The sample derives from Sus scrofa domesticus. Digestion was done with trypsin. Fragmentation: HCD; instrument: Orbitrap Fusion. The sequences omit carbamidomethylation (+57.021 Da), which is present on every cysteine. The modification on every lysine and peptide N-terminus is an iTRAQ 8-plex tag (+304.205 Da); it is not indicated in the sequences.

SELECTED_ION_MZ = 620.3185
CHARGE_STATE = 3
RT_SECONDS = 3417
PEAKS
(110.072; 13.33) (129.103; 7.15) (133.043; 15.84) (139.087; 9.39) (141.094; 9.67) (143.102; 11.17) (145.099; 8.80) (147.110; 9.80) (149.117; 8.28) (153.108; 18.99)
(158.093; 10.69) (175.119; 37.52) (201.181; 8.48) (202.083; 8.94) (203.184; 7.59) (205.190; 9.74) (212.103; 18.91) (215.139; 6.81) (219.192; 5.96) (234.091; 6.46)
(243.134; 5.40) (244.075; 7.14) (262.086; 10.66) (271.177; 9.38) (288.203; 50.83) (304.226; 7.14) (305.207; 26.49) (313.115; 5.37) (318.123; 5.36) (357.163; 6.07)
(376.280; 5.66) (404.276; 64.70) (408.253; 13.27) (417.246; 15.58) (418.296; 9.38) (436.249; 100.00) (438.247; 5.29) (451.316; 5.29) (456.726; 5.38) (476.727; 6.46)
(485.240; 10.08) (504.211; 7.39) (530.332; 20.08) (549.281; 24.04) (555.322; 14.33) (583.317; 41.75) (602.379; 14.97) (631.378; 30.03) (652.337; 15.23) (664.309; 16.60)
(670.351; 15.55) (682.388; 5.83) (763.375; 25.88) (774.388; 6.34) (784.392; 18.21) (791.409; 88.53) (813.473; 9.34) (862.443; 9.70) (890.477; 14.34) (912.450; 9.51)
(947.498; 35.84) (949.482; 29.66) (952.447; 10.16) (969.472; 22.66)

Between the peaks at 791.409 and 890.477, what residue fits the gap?
The separation is 99.068, consistent with valine (V) at residue mass 99.068.

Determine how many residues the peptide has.
13 residues.

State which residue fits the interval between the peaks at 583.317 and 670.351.
Gap of 87.034 observed, consistent with residue mass 87.032 for serine (S).

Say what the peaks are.
mz,ion
175.12,y1
288.20,y2
417.25,y3
530.33,y4
631.38,y5
791.41,y6
890.48,y7
947.50,y8
436.25,b1
583.32,b2
670.35,b3
784.39,b4
912.45,b5
969.47,b6
158.09,y1-NH3
271.18,y2-NH3
774.39,y6-NH3
652.34,b3-H2O
952.45,b6-NH3
408.25,a1
555.32,a2
202.08,int. SN
215.14,int. TL
234.09,int. CT-CO
243.13,int. LE
244.08,int. CT-H2O
262.09,int. CT
504.21,int. CTLE
133.04,immonium C(cam)

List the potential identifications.
MFSNQGVCTLEIR
How sure: 99%
Lower-ranked matches: none
Probably co-isolated: VPTPNVSVVDLTCR [z=3] - y4 549.28, b3 602.38, y5 664.31, y6 763.38, b5 813.47, y7 862.44, y8 949.48